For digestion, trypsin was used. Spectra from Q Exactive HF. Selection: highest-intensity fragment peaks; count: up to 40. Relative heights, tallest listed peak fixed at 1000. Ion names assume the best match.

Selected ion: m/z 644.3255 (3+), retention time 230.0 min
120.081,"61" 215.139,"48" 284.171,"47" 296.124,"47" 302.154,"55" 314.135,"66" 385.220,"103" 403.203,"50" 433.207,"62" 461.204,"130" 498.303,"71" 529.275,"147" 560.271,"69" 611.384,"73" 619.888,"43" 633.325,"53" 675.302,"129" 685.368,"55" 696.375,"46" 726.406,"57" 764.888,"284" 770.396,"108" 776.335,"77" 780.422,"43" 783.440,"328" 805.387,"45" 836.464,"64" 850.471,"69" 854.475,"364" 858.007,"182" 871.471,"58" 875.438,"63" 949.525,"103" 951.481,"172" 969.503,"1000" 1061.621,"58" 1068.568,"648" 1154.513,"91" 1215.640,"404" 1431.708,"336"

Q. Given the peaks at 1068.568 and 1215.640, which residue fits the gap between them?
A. The gap equals 147.072 and corresponds to phenylalanine (F), which has a residue mass of 147.068.

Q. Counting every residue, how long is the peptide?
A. Residues: 18.

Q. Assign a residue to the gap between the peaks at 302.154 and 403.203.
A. Here the gap is 101.049, a match for threonine (T) with its residue mass of 101.048.

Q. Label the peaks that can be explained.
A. 284.171 [y2], 385.220 [y3], 498.303 [y4], 611.384 [y5], 726.406 [y6], 783.440 [y7], 854.475 [y8], 969.503 [y9], 1068.568 [y10], 1215.640 [y11], 1431.708 [y13], 764.888 [y14(2+)], 302.154 [b3], 403.203 [b4], 836.464 [y8-H2O], 951.481 [y9-H2O], 215.139 [int LT], 296.124 [int PSE-H2O], 314.135 [int PSE], 433.207 [int FVDA], 461.204 [int PSEF], 560.271 [int PSEFV], 675.302 [int PSEFVD], 120.081 [immonium F]

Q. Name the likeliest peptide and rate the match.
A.
1) GMLTPSEFVDAGDLLTHK: 99%

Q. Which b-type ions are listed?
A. b3 and b4.

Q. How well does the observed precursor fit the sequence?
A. Since the calculated m/z is 644.3241, the error works out to +2.1 ppm.

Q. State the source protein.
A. Autophagocytosis associated protein, putative (BN1205_061200, B9Q737, Toxoplasma gondii), residues 94 to 111.